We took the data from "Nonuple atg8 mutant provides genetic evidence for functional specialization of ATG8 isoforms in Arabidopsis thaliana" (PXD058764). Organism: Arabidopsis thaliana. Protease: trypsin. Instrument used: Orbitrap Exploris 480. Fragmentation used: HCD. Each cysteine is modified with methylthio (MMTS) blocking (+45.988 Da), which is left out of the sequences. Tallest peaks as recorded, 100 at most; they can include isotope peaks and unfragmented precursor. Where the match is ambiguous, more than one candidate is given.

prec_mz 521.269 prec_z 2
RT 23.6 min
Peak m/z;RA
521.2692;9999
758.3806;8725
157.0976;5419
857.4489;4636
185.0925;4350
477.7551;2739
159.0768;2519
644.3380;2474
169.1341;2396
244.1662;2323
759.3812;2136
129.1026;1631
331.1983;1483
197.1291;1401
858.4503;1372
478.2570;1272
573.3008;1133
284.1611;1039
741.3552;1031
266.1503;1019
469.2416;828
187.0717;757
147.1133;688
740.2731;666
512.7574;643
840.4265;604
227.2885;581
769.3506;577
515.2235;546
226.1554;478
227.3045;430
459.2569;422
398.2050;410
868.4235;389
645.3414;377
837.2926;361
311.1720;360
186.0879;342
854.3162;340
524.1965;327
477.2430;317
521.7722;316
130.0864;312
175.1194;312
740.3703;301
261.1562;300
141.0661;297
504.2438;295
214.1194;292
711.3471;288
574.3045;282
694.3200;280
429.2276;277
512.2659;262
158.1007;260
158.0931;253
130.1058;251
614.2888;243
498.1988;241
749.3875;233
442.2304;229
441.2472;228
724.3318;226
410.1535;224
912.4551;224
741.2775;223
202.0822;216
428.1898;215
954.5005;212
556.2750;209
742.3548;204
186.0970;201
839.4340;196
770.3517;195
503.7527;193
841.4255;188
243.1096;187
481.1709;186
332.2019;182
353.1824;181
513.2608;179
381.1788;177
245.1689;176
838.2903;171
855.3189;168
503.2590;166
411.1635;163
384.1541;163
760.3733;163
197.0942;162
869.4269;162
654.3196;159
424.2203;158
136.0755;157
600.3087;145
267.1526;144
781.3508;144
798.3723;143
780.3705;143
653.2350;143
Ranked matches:
1. SPVNANQSPK, 99%
Molecular formula: C43H72N14O16; Calculated mass: 1040.5251 Da; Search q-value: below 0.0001; Observed mass: 1040.523 Da
Ion assignments: 129.1026 y1-H2O, 130.0864 y1-NH3, 130.1058 y1-H2O M+1, 147.1133 y1, 157.0976 a2, 158.0931 internal NA-CO, 158.1007 a2 M+1, 169.1341 internal PV-CO, 185.0925 b2, 186.0879 internal NA, 186.0970 b2 M+1, 197.1291 internal PV, 214.1194 internal VN, 226.1554 y2-H2O, 243.1096 internal NQ, 244.1662 y2, 245.1689 y2 M+1, 266.1503 b3-H2O, 267.1526 b3-H2O M+1, 284.1611 b3, 311.1720 internal PVN, 331.1983 y3, 332.2019 y3 M+1, 381.1788 b4-NH3, 398.2050 b4, 428.1898 internal NANQ, 429.2276 y8^2, 441.2472 y4-H2O, 442.2304 y4-NH3, 459.2569 y4, 469.2416 b5, 477.7551 y9^2, 478.2570 y9^2 M+1, 512.2659 precursor-H2O^2, 512.7574 precursor-NH3^2, 513.2608 precursor-NH3^2 M+1, 521.2692 precursor^2, 521.7722 precursor^2 M+1, 556.2750 y5-NH3, 573.3008 y5, 574.3045 y5 M+1, 644.3380 y6, 645.3414 y6 M+1, 694.3200 b7-NH3, 711.3471 b7, 740.3703 y7-H2O, 741.3552 y7-NH3, 742.3548 y7-NH3 M+1, 758.3806 y7, 759.3812 y7 M+1, 780.3705 b8-H2O, 781.3508 b8-NH3, 798.3723 b8, 839.4340 y8-H2O, 840.4265 y8-NH3, 841.4255 y8-NH3 M+1, 857.4489 y8, 858.4503 y8 M+1, 954.5005 y9